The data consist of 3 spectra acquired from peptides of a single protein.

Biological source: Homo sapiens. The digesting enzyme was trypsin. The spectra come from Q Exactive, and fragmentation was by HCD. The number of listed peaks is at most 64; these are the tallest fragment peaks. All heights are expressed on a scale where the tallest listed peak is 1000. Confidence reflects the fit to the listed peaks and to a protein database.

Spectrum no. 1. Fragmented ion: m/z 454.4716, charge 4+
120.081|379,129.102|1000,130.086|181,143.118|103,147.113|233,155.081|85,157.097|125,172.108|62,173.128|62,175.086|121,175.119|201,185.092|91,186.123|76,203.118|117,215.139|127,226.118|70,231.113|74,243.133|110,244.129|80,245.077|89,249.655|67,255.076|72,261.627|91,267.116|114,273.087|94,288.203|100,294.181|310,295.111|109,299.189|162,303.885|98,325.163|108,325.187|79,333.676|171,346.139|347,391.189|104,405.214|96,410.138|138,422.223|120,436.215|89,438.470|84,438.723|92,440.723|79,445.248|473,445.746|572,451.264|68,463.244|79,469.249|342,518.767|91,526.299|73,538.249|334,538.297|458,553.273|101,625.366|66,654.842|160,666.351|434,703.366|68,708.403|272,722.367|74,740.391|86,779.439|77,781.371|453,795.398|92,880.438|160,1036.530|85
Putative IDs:
#1 M(ox)FDPSGKGVVN(deam)KDEFK 0.99
Peaks accounted for: 120.081: imm(F) | 129.102: y1-H2O | 130.086: y1-NH3 | 147.113: y1 | 231.113: b2-CH4SO | 267.116: a2 | 294.181: y2 | 295.111: b2 | 325.163: y5-NH3(2+) | 333.676: y5(2+) | 346.139: b3-CH4SO | 391.189: y6(2+) | 405.214: y3-H2O | 410.138: b3 | 438.470: precursor-CH4SO(4+) | 438.723: precursor-CH4SO(4+) 13C | 440.723: y7(2+) | 469.249: y13(3+) | 518.767: y9(2+) | 526.299: internal PSGKGV | 538.249: y4 | 654.842: y12(2+) | 666.351: y5 | 703.366: y13(2+) | 781.371: y6 | 880.438: y7 | 1036.530: y9

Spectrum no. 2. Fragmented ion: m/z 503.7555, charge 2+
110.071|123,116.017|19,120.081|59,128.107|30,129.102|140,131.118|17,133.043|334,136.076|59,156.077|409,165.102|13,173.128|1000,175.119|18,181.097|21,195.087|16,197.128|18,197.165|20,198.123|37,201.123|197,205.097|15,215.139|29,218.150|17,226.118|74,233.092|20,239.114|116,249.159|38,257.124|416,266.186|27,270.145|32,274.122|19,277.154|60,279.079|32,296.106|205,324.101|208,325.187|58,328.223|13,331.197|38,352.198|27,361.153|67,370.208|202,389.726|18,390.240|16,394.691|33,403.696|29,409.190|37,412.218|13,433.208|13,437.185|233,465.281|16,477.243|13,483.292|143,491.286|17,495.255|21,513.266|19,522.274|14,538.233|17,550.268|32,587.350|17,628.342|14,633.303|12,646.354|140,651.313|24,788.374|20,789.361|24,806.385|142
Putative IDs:
#1 SLC(cam)YIITH 0.99
Peaks accounted for: 110.071: imm(H) | 133.043: imm(C(cam)) | 136.076: imm(Y) | 156.077: y1 | 173.128: a2 | 197.128: internal IT-H2O | 201.123: b2 | 215.139: internal IT | 239.114: y2-H2O | 249.159: internal YI-CO | 257.124: y2 | 274.122: internal LC(cam) | 277.154: internal YI | 296.106: internal C(cam)Y-CO | 324.101: internal C(cam)Y | 328.223: internal IIT | 352.198: y3-H2O | 361.153: b3 | 370.208: y3 | 390.240: internal YII | 394.691: y6-H2O(2+) | 403.696: y6(2+) | 437.185: internal LC(cam)Y | 465.281: y4-H2O | 483.292: y4 | 491.286: internal YIIT | 550.268: internal LC(cam)YI | 628.342: y5-H2O | 646.354: y5 | 788.374: y6-H2O | 806.385: y6

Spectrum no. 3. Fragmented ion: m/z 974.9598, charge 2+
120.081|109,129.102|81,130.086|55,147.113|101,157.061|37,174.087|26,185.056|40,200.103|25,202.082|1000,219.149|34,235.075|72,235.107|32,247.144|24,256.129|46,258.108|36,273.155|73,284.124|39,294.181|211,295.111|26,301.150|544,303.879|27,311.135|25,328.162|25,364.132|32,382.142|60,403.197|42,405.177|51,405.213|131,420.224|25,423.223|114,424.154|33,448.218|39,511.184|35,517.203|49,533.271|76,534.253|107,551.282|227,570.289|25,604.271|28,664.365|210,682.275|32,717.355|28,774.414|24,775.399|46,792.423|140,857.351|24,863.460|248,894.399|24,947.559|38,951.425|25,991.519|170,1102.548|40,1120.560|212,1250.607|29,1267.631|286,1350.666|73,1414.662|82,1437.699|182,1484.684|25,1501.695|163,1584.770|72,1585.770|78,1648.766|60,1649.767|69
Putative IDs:
#1 SNVFSM(ox)FEQAQIQEFK 0.99
Peaks accounted for: 120.081: imm(F) | 129.102: y1-H2O | 130.086: y1-NH3 | 147.113: y1 | 174.087: a2 | 185.056: b2-NH3 | 200.103: internal QA | 202.082: b2 | 219.149: internal VF-CO | 235.075: internal SM(ox) | 235.107: internal FS | 247.144: internal VF | 258.108: internal EQ | 273.155: a3 | 284.124: b3-NH3 | 294.181: y2 | 295.111: internal M(ox)F | 301.150: b3 | 328.162: internal QAQ | 364.132: internal FSM(ox)-H2O | 382.142: internal FSM(ox) | 405.177: internal FEQ | 405.213: y3-H2O | 420.224: a4 | 423.223: y3 | 424.154: internal M(ox)FE | 448.218: b4 | 511.184: internal SM(ox)FE | 533.271: y4-H2O | 534.253: y4-NH3 | 551.282: y4 | 664.365: y5 | 774.414: y6-H2O | 775.399: y6-NH3 | 792.423: y6 | 863.460: y7 | 894.399: b8-CH4SO | 991.519: y8 | 1102.548: y9-H2O | 1120.560: y9 | 1250.607: y10-NH3 | 1267.631: y10 | 1350.666: y11-CH4SO | 1414.662: y11 | 1437.699: y12-CH4SO | 1501.695: y12 | 1584.770: y13-CH4SO | 1585.770: y13-CH4SO 13C | 1648.766: y13 | 1649.767: y13 13C

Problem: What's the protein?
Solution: Myosin regulatory light chain 2, atrial isoform (MYL7, Q01449).

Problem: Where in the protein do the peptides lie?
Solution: SNVFSMFEQAQIQEFK (23-38), MFDPSGKGVVNKDEFK (113-128), SLCYIITH (162-169).

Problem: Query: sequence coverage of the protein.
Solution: Of 175 residues, they cover 40 (23%).